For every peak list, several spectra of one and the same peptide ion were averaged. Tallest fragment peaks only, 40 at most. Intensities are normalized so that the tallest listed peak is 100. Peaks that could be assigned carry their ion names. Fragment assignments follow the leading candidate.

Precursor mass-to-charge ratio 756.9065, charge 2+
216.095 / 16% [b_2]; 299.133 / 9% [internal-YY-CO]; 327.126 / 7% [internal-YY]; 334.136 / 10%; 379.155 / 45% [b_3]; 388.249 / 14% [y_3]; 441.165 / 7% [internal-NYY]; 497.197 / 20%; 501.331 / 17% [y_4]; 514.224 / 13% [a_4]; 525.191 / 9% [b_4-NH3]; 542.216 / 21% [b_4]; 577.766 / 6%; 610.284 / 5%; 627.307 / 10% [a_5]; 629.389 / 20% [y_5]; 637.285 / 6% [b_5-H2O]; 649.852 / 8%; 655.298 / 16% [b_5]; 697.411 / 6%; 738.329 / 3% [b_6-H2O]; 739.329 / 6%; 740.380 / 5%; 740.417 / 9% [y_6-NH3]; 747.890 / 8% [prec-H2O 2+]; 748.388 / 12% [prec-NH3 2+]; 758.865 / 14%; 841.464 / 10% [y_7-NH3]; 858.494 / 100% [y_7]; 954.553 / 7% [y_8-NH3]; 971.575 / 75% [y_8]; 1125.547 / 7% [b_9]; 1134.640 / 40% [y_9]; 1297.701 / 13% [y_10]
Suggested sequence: TNYYLTQQLIQK
Confidence: 99%
Mods: none
Chemical formula: C69H109N17O21
Calculated mass: 1511.7984 Da
Backbone bonds with an ion: 7 of 11

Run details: Organism of origin: Zea mays. The experiment used CID for fragmentation.